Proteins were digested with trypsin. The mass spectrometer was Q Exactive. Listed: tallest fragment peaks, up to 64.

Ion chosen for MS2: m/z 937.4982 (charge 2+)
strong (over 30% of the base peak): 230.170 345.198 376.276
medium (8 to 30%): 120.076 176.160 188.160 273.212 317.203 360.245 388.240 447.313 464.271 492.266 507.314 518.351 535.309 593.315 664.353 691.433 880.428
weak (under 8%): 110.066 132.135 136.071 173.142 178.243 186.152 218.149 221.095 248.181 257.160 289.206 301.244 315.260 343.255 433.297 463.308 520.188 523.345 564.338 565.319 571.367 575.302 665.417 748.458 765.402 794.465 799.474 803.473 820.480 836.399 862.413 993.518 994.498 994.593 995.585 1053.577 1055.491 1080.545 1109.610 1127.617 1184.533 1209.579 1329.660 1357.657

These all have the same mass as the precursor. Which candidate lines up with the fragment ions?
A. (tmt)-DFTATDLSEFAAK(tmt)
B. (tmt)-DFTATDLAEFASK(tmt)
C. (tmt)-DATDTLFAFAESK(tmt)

Option: A; peptide: (tmt)-DFTATDLSEFAAK(tmt).

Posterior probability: 0.99
Explained peaks:
- y1, 376.276
- y2, 447.313
- y3, 518.351
- y4, 665.417
- y5, 794.465
- y8, 1109.610
- b1, 345.198
- b2, 492.266
- b3, 593.315
- b4, 664.353
- b5, 765.402
- b6, 880.428
- b7, 993.518
- b8, 1080.545
- b9, 1209.579
- b3-H2O, 575.302
- b6-H2O, 862.413
- a1, 317.203
- a2, 464.271
- a3, 565.319
- cleaved tag, 230.170